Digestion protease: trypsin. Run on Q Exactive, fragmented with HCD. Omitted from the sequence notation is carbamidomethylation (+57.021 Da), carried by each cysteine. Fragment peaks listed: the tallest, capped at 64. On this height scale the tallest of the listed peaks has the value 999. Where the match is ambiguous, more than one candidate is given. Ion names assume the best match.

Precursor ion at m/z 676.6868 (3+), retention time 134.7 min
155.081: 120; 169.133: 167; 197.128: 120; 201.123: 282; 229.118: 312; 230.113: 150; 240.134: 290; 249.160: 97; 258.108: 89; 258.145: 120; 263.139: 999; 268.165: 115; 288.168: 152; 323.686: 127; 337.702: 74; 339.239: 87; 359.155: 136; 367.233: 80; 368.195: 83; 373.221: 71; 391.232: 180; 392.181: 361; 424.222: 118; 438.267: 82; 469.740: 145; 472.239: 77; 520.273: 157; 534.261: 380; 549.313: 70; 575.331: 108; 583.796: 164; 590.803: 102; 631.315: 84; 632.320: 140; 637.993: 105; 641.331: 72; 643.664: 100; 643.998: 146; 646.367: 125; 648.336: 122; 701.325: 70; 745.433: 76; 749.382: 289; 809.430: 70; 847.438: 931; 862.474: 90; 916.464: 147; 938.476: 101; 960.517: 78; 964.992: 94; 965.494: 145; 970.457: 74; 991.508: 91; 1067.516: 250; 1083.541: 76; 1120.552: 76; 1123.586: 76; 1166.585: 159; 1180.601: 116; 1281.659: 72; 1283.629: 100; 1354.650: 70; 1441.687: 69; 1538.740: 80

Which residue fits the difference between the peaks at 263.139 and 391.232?
The residue matching the gap of 128.093 is lysine (K), residue mass 128.095.

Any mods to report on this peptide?
Nope.

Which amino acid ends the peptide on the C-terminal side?
Phenylalanine, written F.

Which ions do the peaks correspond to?
169.133 is a2, 197.128 is b2, 263.139 is y2, 268.165 is int PGL, 337.702 is b7++, 339.239 is a4, 359.155 is int TQE, 367.233 is b4, 373.221 is b8++, 391.232 is y3, 472.239 is int ELTQ, 520.273 is y4, 575.331 is int PGLVAH, 583.796 is b11++, 643.664 is y17+++, 643.998 is y17+++ M+1, 648.336 is y5, 745.433 is b8, 749.382 is y6, 862.474 is y7, 916.464 is y16++, 964.992 is y17++, 965.494 is y17++ M+1, 991.508 is y8, 1120.552 is y9, 1166.585 is b11, 1354.650 is y11

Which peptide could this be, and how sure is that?
VPGLVAHAYEELTQEKPF, confident